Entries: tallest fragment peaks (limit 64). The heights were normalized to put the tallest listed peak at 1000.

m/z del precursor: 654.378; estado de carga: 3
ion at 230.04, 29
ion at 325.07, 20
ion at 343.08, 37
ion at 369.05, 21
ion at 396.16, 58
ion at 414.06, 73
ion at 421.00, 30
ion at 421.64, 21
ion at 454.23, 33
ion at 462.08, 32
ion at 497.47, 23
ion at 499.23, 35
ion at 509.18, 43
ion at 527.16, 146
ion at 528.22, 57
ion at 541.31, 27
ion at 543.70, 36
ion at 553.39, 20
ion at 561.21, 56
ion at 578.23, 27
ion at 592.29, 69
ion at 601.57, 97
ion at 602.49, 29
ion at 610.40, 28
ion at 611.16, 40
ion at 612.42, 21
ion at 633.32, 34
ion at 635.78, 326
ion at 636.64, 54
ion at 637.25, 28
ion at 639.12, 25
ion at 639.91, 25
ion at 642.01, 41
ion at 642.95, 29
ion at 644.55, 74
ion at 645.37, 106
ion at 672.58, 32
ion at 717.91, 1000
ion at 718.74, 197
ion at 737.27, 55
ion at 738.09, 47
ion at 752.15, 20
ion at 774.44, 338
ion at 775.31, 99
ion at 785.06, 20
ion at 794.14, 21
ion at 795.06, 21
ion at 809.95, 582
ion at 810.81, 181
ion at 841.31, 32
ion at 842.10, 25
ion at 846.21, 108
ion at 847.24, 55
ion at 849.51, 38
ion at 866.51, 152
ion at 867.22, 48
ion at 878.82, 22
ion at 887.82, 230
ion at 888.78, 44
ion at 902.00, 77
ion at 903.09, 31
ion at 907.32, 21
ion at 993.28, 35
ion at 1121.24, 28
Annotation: 774.44 -> y(14)++; 809.95 -> y(15)++; 902.00 -> y(17)++; 230.04 -> b(3)+; 343.08 -> b(4)+; 414.06 -> b(5)+; 752.15 -> b(8)+; 325.07 -> b(4)-H2O+; 396.16 -> b(5)-H2O+; 527.16 -> y(5)+ or b(6)+; 601.57 -> y(17)+++ or b(12)-H2O++; 717.91 -> y(13)++ or b(14)++; 866.51 -> y(16)++ or b(9)+
Best match: SAALAIPQNIQILTVHGSK - good
Modified residues: none
Chemical formula: C87H149N25O26
Protein match: Serine aminopeptidase S33 domain-containing protein (KP509_09G005500, A0A8T2TYH0)
Residues: 233-251
Order not shown by the fragments: S1-A2, I6-Q8, N9-K19

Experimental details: organism=Ceratopteris richardii. Sample conditions: run type: fraction series; material: frond extract; extract: native extract, size exclusion chromatography. Proteolytic enzyme: trypsin. Note that the instrument was Orbitrap Fusion. Fragments were measured at unit resolution, so match them within 0.5 m/z.